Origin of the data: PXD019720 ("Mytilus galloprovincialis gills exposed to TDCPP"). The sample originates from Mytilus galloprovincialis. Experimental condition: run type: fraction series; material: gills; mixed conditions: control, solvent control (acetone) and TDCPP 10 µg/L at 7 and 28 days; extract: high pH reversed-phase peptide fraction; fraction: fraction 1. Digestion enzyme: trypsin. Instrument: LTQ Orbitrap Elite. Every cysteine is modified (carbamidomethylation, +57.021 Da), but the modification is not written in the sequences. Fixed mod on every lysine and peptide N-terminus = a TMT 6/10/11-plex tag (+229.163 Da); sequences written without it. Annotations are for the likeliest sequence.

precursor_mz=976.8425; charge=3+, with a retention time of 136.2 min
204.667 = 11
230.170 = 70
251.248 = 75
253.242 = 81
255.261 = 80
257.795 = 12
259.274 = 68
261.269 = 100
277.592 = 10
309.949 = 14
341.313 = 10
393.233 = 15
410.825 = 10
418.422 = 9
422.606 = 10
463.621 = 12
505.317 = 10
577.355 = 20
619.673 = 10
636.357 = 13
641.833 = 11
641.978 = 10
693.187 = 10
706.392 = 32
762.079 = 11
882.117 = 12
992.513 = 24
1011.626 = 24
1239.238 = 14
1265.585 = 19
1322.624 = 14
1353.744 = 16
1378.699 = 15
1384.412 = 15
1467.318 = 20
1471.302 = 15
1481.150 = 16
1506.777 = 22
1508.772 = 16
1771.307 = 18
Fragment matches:
tag ion	230.17
b1	393.23
y2	505.32
b3	577.36
y3	636.36
b4	706.39
y6	992.51
b9	1265.59
b10	1322.62
Putative peptide: YLAEVTDEDGAEGKQEVMEK (90%)
Mods: only the fixed ones; Molecular formula: C118[13C]12H209N26[15N]3O44S; Theoretical neutral mass: 2927.5043 Da; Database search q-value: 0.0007; Protein: 14-3-3 protein epsilon (MGAL_10B065428, A0A8B6HIS2); Protein positions: 140-159; Protein's organism: Mytilus galloprovincialis; Precursor neutral mass: 2927.506 Da